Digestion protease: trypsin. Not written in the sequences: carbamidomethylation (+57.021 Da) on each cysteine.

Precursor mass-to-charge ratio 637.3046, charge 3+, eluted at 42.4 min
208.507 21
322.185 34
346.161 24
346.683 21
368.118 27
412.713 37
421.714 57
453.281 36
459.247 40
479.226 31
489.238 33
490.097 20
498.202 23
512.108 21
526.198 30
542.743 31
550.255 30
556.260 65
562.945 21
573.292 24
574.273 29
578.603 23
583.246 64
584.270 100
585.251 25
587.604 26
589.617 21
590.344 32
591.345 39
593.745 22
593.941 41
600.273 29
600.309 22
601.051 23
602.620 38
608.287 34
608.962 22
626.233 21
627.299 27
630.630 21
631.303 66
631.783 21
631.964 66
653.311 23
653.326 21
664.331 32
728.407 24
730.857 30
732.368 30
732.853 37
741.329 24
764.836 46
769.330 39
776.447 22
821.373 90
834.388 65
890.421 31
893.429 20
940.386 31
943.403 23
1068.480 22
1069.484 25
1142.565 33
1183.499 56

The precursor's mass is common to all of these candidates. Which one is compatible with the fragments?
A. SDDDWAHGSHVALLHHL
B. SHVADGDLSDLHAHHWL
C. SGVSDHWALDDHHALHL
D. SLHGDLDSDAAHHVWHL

C.

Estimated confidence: 0.99
Explained peaks:
- 322.185: internal HAL
- 346.161: internal HHA
- 368.118: internal DDH
- 412.713: y(7)-H2O++
- 421.714: y(7)++
- 453.281: y(4)
- 459.247: internal HHAL
- 479.226: y(8)++
- 556.260: y(14)+++
- 583.246: b(6)
- 590.344: y(5)
- 608.287: y(16)+++
- 631.303: precursor-H2O+++
- 664.331: y(11)++
- 732.853: y(12)++
- 741.329: a(7)
- 764.836: b(14)++
- 769.330: b(7)
- 821.373: b(15)++
- 1068.480: b(10)
- 1069.484: b(10) iso1
- 1183.499: b(11)